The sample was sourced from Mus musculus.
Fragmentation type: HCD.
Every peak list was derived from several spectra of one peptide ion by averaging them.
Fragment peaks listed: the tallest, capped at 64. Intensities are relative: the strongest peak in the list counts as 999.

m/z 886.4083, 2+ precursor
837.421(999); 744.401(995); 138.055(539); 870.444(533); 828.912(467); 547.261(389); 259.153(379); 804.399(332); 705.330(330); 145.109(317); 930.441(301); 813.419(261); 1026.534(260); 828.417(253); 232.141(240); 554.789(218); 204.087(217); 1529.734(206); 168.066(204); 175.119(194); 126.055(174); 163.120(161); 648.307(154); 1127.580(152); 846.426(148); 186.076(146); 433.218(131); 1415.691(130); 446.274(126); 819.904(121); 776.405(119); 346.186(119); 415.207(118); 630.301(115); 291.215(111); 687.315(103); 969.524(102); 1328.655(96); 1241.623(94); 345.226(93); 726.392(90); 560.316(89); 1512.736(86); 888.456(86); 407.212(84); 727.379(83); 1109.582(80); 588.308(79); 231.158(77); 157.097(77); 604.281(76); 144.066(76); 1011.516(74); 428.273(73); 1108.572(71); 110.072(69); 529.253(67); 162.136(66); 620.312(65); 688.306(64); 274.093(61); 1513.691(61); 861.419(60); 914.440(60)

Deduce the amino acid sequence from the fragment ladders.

The uncharged mass of the precursor at m/z 886.4083 (2+) is 1770.802 Da.

y fragments, read from the C-terminus, starting with one water and one proton (19.018):
y1 175.119: +156.101 = R
y2 232.141: +57.022 = G
y3 345.226: +113.085 = L/I
y4 446.274: +101.048 = T
y5 560.316: +114.042 = N
y7 744.401: +184.085 = possibly P + S
Delta mass, final y ion to intact peptide (MH+): 1027.41 = an unresolved gap

The b ladder begins at 1.007 (a proton) and is read from the N-terminus:
b1 259.153: +258.146 = N with the terminal +144.10
b2 346.186: +87.033 = S
b3 433.218: +87.032 = S
b4 547.261: +114.043 = N
b5 648.307: +101.046 = T
b6 705.330: +57.023 = G
b7 804.399: +99.069 = V
b8 861.419: +57.020 = G

Across the two ladders, b 861.419 to the complement of y 744.401: 167.00 = S(+79.97)

From these steps alone: (itraq4)-NSSNTGVGS(ph)<gap 184.085>NTLGR. L is written for L/I.

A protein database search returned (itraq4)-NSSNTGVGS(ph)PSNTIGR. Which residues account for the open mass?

- PS: calculated 184.085, observed 184.085
The whole peptide comes to 1770.802 Da, against 1770.802 measured.

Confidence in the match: 99%
Annotation:
175.119 → y1
232.141 → y2
345.226 → y3
446.274 → y4
560.316 → y5
744.401 → y7
259.153 → b1
346.186 → b2
433.218 → b3
547.261 → b4
648.307 → b5
705.330 → b6
804.399 → b7
861.419 → b8
726.392 → y7-H2O
727.379 → y7-NH3
813.419 → y8-H3PO4
407.212 → y8-H3PO4++
870.444 → y9-H3PO4
1026.534 → y11-H3PO4
1127.580 → y12-H3PO4
604.281 → y12-H2O++
1241.623 → y13-H3PO4
1328.655 → y14-H3PO4
1415.691 → y15-H3PO4
415.207 → b3-H2O
529.253 → b4-H2O
630.301 → b5-H2O
687.315 → b6-H2O
688.306 → b6-NH3
930.441 → b9-H3PO4
231.158 → a1
620.312 → a5
776.405 → a7
837.421 → precursor-H3PO4++
157.097 → internal-GV
145.109 → whole tag